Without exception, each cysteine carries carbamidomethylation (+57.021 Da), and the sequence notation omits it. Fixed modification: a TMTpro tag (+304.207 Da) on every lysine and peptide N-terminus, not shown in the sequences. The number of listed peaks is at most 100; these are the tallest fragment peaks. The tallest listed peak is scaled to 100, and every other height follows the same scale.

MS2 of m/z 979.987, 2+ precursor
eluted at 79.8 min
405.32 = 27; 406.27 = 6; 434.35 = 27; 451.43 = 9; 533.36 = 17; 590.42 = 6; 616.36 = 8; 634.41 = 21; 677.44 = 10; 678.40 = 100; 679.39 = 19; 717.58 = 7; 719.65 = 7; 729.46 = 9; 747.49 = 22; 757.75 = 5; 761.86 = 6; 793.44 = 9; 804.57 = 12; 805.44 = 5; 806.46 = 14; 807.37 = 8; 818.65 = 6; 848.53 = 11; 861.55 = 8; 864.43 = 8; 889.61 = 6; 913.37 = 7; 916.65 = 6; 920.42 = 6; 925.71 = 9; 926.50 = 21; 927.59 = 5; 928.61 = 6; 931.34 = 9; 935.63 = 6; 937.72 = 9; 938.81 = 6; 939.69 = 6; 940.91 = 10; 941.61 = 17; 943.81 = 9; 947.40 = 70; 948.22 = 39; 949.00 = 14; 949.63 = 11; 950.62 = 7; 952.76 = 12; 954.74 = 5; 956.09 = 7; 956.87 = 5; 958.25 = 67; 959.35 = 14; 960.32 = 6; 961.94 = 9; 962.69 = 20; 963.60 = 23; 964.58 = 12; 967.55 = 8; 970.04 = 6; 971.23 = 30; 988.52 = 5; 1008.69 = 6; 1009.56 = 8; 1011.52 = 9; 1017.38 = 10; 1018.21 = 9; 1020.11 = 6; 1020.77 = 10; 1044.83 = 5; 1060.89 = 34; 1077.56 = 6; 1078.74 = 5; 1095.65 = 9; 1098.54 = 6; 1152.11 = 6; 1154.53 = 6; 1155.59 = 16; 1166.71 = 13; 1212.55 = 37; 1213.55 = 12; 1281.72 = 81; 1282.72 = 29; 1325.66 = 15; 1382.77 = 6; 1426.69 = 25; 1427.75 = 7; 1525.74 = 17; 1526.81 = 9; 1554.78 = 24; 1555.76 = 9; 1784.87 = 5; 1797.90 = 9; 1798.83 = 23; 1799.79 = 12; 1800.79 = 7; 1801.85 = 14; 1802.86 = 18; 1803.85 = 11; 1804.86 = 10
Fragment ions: 405.32: y(3)+ +TER | 678.40: y(6)+ +TGD | 793.44: y(7)+ +D | 864.43: y(8)+ +A | 1011.52: y(9)+ +F | 1098.54: y(10)+ +S | 1155.59: y(11)+ +G | 1212.55: y(12)+ +G | 1325.66: y(13)+ +L | 1426.69: y(14)+ +T | 1525.74: y(15)+ +V | 434.35: b(1)+ +E | 533.36: b(2)+ +V | 634.41: b(3)+ +T | 747.49: b(4)+ +L | 804.57: b(5)+ +G | 861.55: b(6)+ +G | 1095.65: b(8)+ +SF | 1166.71: b(9)+ +A | 1281.72: b(10)+ +D | 1382.77: b(11)+ +T | 1554.78: b(13)+ +GD | 1784.87: b(15)+ +TE | 616.36: b(3)-H2O+ | 729.46: b(4)-H2O+ | 1077.56: b(8)-H2O+ | 971.23: precursor-H2O++ | 679.39: y(6)+ M+1 | 805.44: b(5)+ M+1 | 1078.74: b(8)-H2O+ M+1 | 1213.55: y(12)+ M+1 | 1282.72: b(10)+ M+1 | 1427.75: y(14)+ M+1 | 1526.81: y(15)+ M+1 | 1555.76: b(13)+ M+1
Candidate: EVTLGGSFADTGDTER
Confidence in the match: high, 99%
Elemental formula: C76[13C]7H132N20[15N]2O32; Calculated monoisotopic mass: 1957.9554 Da; Share of listed intensity explained: 46%; Order taken from the database: G12-D13, T14-E15

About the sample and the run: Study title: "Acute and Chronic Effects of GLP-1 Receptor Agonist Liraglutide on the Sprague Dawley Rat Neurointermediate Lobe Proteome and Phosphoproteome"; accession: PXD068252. Sample origin: Rattus norvegicus. Recorded for this sample: material: neurointermediate lobe of pituitary; strain: Sprague Dawley; fraction: 12. Protease: trypsin. The fragmentation method was CID, and the measurements were made on Orbitrap Fusion Lumos. MS2 resolution: low (0.5 m/z tolerance).